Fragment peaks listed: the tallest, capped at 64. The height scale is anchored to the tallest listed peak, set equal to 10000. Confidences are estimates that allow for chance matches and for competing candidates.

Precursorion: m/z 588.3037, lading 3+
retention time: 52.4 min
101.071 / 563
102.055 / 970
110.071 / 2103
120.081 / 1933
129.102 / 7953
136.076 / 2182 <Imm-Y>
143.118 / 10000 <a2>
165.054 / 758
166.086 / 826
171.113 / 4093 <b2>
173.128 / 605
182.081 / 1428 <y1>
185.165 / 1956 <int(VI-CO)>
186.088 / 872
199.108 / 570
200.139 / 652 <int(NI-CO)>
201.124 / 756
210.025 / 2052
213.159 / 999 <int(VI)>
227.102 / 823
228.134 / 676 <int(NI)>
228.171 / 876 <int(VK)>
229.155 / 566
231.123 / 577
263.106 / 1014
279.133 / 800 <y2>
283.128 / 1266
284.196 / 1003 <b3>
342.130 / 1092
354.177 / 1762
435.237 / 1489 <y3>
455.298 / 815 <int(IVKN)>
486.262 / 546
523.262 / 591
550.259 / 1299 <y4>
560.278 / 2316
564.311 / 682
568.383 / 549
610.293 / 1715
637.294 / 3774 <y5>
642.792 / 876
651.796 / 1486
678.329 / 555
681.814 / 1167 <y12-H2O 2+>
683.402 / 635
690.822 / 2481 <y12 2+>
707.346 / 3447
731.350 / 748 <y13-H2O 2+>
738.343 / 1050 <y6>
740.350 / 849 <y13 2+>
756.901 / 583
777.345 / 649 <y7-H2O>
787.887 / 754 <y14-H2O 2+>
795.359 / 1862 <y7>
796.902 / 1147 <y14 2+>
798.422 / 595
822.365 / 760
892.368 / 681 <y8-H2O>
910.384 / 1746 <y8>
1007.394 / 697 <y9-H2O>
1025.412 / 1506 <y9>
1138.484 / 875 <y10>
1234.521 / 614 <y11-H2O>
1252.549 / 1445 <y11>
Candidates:
- AVIVKNIDDGTSDRPY (prob. 0.99)
PTMs: none
Chemical formula: C76H123N21O27
Mass error: -0.3 ppm
Matched intensity: 54%
Backbone bonds with an ion: 14 of 15
Protein match: Large ribosomal subunit protein eL27 (RPL27, P61353)
Species: Homo sapiens
Termini: one end was not made by the enzyme

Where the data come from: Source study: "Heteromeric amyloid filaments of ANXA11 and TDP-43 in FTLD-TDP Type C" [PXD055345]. The sample was obtained from Homo sapiens. Sample details: material: prefrontal cortex, sarkosyl-insoluble filament extract; clinical group: FTLD-TDP type C; extract: sarkosyl-insoluble, chymotrypsin digest; fraction: 2. Protease: chymotrypsin. Precursors were fragmented using HCD; instrument: Q Exactive Plus.